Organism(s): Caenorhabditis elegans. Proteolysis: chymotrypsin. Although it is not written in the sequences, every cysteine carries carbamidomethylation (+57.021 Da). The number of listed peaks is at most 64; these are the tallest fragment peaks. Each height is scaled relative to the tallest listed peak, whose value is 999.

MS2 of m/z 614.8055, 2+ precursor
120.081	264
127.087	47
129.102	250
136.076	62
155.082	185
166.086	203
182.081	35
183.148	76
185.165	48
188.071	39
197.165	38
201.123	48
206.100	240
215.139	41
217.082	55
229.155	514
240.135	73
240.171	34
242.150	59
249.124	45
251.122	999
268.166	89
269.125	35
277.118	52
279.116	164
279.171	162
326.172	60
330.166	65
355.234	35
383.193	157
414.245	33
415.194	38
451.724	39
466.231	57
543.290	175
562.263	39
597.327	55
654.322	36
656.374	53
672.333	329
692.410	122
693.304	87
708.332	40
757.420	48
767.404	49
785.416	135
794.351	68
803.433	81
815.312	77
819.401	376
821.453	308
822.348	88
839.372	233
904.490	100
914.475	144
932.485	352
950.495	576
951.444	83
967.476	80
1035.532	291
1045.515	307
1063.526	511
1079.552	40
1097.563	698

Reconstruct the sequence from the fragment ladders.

Neutral precursor mass: 1227.596 Da, from m/z 614.8055 at charge 2+.

y ladder, read from the C-terminal end, beginning with water plus a proton (19.018):
y1 166.086: +147.068 = F
y2 279.171: +113.085 = L/I
y 692.410: +413.239 = a gap that this step does not resolve
y 821.453: +129.043 = E
y 950.495: +129.042 = E
y 1097.563: +147.068 = F
The whole peptide (MH+) lies 131.04 above the last y ion, matching M

We read the b series from the N-terminus, starting from a proton (1.007):
b2 279.116: +278.109 = a gap, perhaps D + Y, or F + M
b 693.304: +414.188 = a gap that this step does not resolve
b 822.348: +129.044 = E
b 1063.526: +241.178 = a gap, perhaps K + L/I
Spacing between the final b ion and MH+ minus water: 147.07 = F

Across the two ladders, b 693.304 to the complement of y 692.410: 156.10 = R
Across the two ladders, b 822.348 to the complement of y 279.171: 128.09 = K

The peptide comes out as MFEEREKLF, calculated mass 1227.596 Da. Note that the steps do not separate L from I.

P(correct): 99%
Ion assignments: 120.081 = immonium F, 166.086 = y(1), 249.124 = int. FE-CO, 251.122 = a(2), 277.118 = int. FE, 279.116 = b(2), 279.171 = y(2), 414.245 = int. REK, 415.194 = int. EER, 543.290 = int. EREK, 562.263 = int. FEER, 692.410 = y(5), 693.304 = b(5), 794.351 = a(6), 821.453 = y(6), 822.348 = b(6), 932.485 = y(7)-H2O, 950.495 = y(7), 1035.532 = a(8), 1045.515 = b(8)-H2O, 1063.526 = b(8), 1079.552 = y(8)-H2O, 1097.563 = y(8)